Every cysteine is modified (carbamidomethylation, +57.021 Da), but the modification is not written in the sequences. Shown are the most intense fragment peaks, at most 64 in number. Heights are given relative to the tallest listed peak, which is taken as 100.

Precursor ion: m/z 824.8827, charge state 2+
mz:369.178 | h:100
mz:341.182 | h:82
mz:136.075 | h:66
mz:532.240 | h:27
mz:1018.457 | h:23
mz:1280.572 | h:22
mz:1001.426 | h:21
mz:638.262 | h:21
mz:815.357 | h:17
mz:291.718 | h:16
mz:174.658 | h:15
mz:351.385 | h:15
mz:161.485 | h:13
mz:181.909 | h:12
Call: [Gln->pyro-Glu]-QTGVYVQDQAQWDK (60%)
Peak identities:
369.178	b4
341.182	a4
136.075	immonium Y
532.240	b5
1018.457	y8
1280.572	y10
1001.426	y8-NH3

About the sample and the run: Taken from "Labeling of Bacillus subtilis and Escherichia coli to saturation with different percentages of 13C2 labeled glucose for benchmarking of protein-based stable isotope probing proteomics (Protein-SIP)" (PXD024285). The study covers Escherichia coli and Bacillus subtilis subsp. subtilis 6051-HGW. Benchmark for protein-based stable isotope probing: Escherichia coli and Bacillus subtilis pure cultures were grown to saturation labeling with glucose in which 0 to 10% was replaced by single-carbon labeled 13C2 glucose (eight levels, triplicate cultures). Proteomes were measured to test algorithms estimating 13C content of peptides. Conditions of this sample: strain: K12; material: cells; medium: M9 minimal medium with glucose; treatment: glucose-2-13C labeling; dose: 0% 13C2 glucose (natural abundance). The proteins were cleaved with trypsin. Acquired on Q Exactive Plus with HCD.